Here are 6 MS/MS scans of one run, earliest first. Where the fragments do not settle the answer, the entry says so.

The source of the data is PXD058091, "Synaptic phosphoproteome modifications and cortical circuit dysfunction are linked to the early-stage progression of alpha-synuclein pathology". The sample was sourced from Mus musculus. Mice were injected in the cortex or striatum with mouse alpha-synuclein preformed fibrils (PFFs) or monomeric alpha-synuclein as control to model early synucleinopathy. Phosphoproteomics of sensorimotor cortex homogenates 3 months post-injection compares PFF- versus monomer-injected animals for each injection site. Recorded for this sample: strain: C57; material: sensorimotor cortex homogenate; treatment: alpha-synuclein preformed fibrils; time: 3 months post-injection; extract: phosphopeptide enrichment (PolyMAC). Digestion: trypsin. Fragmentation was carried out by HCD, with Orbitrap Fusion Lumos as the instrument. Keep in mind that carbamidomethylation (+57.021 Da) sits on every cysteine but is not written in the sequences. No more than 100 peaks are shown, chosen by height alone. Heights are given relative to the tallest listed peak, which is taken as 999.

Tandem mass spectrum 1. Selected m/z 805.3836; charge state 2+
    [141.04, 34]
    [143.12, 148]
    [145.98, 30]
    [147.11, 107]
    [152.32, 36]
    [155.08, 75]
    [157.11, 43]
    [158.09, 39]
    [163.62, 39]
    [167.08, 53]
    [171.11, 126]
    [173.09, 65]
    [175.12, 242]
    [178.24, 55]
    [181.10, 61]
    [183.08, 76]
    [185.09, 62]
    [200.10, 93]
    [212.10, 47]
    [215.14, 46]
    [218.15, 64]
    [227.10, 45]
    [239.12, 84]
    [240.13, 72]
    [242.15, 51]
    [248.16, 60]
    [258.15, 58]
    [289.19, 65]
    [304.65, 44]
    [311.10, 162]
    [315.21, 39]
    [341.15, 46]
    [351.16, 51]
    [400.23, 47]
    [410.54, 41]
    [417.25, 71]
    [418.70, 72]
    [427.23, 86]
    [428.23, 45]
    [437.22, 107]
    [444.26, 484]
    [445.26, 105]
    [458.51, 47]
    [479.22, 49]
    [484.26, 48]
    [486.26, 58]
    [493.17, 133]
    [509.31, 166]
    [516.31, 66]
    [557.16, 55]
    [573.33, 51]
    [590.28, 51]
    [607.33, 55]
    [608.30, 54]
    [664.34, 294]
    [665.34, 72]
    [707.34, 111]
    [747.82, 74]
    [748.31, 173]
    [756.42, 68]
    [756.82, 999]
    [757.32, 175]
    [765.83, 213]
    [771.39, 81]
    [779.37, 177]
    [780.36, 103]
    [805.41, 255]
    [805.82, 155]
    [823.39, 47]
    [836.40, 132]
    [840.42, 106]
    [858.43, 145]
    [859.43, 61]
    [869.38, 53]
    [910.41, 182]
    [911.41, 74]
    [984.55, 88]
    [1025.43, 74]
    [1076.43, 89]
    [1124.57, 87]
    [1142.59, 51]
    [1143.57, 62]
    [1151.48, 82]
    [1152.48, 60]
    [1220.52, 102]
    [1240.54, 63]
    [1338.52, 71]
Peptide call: AVAQGNLSS[Phospho]ADVQAAK
Assignment confidence: fairly confident
Alternative assignments: AVAQGNLS[Phospho]SADVQAAK [doubtful]
These differ only in where the modification sits.
PTMs: phosphorylation on S9; Taxon: Mus musculus
Fragment assignments, assuming the first:
ion	m/z
a2	143.12
y1	147.11
b2	171.11
y2	218.15
b3	242.15
y3	289.19
y4	417.25
b5	427.23
b5 M+1	428.23
y10-H3PO4 2+	486.26
y5	516.31
y9-H3PO4	858.43
y9-H3PO4 M+1	859.43
y8	869.38
b11-H2O	1076.43

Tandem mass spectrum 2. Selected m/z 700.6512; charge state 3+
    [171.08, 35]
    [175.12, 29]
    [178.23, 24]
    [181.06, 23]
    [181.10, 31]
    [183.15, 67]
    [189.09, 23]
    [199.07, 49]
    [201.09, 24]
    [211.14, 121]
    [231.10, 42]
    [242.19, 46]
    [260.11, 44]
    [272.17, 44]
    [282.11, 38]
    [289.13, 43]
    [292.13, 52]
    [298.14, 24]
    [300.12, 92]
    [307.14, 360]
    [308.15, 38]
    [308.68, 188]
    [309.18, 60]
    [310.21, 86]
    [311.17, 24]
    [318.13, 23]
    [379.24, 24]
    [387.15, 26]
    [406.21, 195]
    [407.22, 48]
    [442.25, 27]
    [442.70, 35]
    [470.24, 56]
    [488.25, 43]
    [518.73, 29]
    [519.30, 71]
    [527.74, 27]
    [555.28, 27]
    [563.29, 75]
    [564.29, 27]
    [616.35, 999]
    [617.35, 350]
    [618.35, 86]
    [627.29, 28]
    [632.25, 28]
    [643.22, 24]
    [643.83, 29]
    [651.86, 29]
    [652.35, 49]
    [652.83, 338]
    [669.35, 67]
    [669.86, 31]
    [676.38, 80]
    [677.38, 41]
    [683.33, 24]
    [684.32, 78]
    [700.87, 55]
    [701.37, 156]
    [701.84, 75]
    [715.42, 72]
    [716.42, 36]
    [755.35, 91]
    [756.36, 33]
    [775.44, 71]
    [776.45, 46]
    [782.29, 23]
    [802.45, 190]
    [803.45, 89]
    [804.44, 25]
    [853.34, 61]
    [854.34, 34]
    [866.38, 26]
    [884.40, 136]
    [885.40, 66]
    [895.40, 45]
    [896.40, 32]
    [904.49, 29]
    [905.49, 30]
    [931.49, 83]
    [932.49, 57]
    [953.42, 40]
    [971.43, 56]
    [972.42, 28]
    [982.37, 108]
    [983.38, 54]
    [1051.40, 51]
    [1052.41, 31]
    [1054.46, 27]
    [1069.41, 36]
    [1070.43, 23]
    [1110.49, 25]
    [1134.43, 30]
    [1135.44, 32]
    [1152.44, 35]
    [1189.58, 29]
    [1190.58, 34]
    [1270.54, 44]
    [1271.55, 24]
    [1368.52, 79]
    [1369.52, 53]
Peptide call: RM[Oxidation]TAAHAS[Phospho]ETTVGNM[Oxidation]VRR
Assignment confidence: fairly confident
PTMs: oxidation on M2, phosphorylation on S8 and oxidation on M15; Taxon: Mus musculus
Fragment assignments:
ion	m/z
y1	175.12
b10-H3PO4 2+	527.74
b6	684.32
b7	755.35
b7 M+1	756.36
b9-H3PO4	953.42
y17 2+	972.42
b9	1051.40
b10-H3PO4	1054.46
b10-H2O	1134.43
b10-H2O M+1	1135.44
b10	1152.44

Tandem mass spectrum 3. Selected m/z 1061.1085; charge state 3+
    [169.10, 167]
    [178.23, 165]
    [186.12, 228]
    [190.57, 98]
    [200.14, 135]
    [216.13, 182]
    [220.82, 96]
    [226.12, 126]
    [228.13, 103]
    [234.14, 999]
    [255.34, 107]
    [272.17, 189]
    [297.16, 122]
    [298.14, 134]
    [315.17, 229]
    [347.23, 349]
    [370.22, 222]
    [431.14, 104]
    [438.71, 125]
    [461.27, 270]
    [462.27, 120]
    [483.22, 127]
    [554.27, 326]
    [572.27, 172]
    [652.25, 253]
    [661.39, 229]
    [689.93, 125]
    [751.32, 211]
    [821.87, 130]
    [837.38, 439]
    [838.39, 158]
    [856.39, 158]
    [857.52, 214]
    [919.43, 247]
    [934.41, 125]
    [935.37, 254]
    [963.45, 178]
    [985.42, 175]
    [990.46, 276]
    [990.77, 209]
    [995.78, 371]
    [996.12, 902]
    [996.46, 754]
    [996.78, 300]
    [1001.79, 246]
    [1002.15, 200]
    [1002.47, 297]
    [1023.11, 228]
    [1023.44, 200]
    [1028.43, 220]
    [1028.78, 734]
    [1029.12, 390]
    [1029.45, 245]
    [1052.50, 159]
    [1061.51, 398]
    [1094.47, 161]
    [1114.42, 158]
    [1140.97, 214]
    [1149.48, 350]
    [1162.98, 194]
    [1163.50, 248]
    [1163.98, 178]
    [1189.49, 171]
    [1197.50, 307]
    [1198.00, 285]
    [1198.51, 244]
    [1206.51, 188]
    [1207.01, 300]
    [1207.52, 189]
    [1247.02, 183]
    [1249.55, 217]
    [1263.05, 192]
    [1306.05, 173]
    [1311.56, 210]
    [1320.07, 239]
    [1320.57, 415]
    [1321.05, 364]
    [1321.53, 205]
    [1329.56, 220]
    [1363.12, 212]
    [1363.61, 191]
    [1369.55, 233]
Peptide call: NVRS[Phospho]DVS[Phospho]DQEEDEESERCPVSINLSK
Assignment confidence: leaning
Alternative assignments: NVRS[Phospho]DVSDQEEDEES[Phospho]ERCPVSINLSK [doubtful]
These differ only in where the modification sits.
Taxon: Mus musculus
Fragment assignments, assuming the first:
ion	m/z
a2	186.12
y2-H2O	216.13
y2	234.14
SIN-H2O internal	297.16
SIN internal	315.17
y3	347.23
b3	370.22
y4	461.27
y4 M+1	462.27
b5-H3PO4	554.27
b5	652.25
y6	661.39
b6	751.32
y8	857.52
b8-H3PO4	935.37
precursor-H3PO4 3+	1028.43
b11-H3PO4	1321.53

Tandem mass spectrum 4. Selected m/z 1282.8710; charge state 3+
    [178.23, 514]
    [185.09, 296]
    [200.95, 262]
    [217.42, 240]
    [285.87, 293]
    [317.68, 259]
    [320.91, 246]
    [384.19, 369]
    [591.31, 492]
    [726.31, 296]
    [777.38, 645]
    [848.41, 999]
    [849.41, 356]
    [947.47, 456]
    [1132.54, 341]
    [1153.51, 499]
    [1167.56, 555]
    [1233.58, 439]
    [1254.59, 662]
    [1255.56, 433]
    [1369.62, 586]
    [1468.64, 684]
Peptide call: LSDPAVCGDRQPGDPSNTS[Phospho]AEDGADSGYVAADDTLSR
Assignment confidence: doubtful
Alternative assignments: LSDPAVCGDRQPGDPS[Phospho]NTSAEDGADSGYVAADDTLSR [doubtful]; LSDPAVCGDRQPGDPSNT[Phospho]SAEDGADSGYVAADDTLSR [doubtful]
These differ only in where the modification sits.
Fragment assignments, assuming the first:
ion	m/z
PS internal	185.09
y5	591.31
b14-NH3 2+	726.31
y7	777.38
y8	848.41
y8 M+1	849.41
y9	947.47
y11	1167.56
y12	1254.59
y13	1369.62
b14	1468.64

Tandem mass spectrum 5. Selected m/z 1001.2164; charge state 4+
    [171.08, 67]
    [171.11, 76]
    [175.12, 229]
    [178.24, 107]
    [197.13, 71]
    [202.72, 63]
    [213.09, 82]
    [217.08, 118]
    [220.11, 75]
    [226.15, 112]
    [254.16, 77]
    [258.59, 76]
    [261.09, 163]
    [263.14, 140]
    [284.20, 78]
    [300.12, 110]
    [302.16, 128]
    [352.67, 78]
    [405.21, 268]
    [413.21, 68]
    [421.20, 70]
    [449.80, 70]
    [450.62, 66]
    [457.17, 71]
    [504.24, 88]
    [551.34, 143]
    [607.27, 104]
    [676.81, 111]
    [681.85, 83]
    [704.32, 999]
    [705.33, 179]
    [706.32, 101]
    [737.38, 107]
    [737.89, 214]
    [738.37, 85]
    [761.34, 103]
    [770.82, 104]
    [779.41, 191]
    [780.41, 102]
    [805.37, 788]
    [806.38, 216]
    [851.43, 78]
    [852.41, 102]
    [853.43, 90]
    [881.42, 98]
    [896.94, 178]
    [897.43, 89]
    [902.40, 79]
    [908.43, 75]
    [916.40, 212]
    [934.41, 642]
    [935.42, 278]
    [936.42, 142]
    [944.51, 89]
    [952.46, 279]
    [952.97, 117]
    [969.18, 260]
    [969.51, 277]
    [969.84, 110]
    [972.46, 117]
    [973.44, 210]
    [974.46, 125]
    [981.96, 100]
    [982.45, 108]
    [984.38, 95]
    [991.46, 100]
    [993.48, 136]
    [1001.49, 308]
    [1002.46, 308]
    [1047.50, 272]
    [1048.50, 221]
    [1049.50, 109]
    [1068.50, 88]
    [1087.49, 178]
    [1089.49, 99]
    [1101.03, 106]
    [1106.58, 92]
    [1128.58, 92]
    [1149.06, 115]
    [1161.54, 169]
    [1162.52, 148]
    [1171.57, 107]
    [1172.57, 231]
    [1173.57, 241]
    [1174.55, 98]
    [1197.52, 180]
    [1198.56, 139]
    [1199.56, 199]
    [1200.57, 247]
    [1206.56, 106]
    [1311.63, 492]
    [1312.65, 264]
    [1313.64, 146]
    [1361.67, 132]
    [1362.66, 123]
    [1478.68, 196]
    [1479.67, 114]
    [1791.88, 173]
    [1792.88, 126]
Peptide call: GIMEPPNRDTSLPKGDT[Phospho]PPPETITDTNLETPSDTER
Assignment confidence: leaning
Alternative assignments: GIMEPPNRDTSLPKGDTPPPET[Phospho]ITDTNLETPSDTER [doubtful]
These differ only in where the modification sits.
Taxon: Mus musculus
Fragment assignments, assuming the first:
ion	m/z
b2	171.11
y1	175.12
DT internal	217.08
PK internal	226.15
ME internal	261.09
PSD internal	300.12
b3	302.16
y6 2+	352.67
y3	405.21
y5	607.27
y6	704.32
y6 M+1	705.33
y7	805.37
y7 M+1	806.38
y8-H2O	916.40
y8	934.41
y8 M+1	935.42
y8 M+2	936.42
b19-H3PO4 2+	993.48
y9	1047.50
y9 M+1	1048.50
y9 M+2	1049.50
y10	1161.54
b22-NH3 2+	1197.52
b11	1198.56
b11 M+1	1199.56
b11 M+2	1200.57
b12	1311.63
y13	1478.68
y13 M+1	1479.67
b17-H3PO4	1791.88
b17-H3PO4 M+1	1792.88

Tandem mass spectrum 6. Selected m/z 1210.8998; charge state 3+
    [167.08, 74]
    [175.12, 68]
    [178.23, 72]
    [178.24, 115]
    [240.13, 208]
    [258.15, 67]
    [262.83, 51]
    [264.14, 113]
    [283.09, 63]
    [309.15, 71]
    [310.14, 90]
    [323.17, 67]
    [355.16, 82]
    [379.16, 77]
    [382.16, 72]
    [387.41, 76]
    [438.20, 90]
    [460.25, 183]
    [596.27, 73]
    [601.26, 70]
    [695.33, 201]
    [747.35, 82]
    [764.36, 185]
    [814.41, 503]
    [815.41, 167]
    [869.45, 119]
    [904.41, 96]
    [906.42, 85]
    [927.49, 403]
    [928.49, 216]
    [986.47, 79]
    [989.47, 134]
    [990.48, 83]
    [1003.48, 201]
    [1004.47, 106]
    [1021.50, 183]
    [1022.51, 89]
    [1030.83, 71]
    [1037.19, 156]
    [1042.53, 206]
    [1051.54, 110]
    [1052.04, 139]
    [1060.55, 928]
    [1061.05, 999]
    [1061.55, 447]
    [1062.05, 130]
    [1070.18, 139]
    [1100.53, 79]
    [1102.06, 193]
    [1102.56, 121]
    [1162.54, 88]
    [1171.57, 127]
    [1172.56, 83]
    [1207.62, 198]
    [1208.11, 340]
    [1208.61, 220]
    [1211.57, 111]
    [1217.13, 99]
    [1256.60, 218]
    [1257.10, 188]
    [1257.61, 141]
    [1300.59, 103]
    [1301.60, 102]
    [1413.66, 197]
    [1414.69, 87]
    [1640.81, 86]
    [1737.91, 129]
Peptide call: EKS[Phospho]PPDQSAVPNT[Phospho]PPSTPVKLEEDLPQEPTSR
Assignment confidence: doubtful
Alternative assignments: EKS[Phospho]PPDQSAVPNTPPST[Phospho]PVKLEEDLPQEPTSR [doubtful]; EKS[Phospho]PPDQSAVPNTPPS[Phospho]TPVKLEEDLPQEPTSR [doubtful]; EKSPPDQS[Phospho]AVPNT[Phospho]PPSTPVKLEEDLPQEPTSR [doubtful]
These differ only in where the modification sits.
Fragment assignments, assuming the first:
ion	m/z
y1	175.12
b2-H2O	240.13
b2	258.15
PPD internal	310.14
PQE internal	355.16
PPDQ internal	438.20
y4	460.25
PPDQSA internal	596.27
b7-H3PO4	764.36
y7	814.41
y7 M+1	815.41
y15 2+	869.45
y8	927.49
y8 M+1	928.49
b10-H3PO4	1021.50
b10-H3PO4 M+1	1022.51
y9	1042.53
y19-H2O 2+	1051.54
y19-H2O 2+ M+1	1052.04
y19 2+	1060.55
y19 2+ M+1	1061.05
y19 2+ M+2	1061.55
y19 2+ M+3	1062.05
y20-H3PO4 2+	1102.06
y20-H3PO4 2+ M+1	1102.56
y10	1171.57
y10 M+1	1172.56
y22-H3PO4 2+	1207.62
y22 2+	1256.60
y22 2+ M+1	1257.10
y22 2+ M+2	1257.61
y11	1300.59
y11 M+1	1301.60
y12	1413.66
y15	1737.91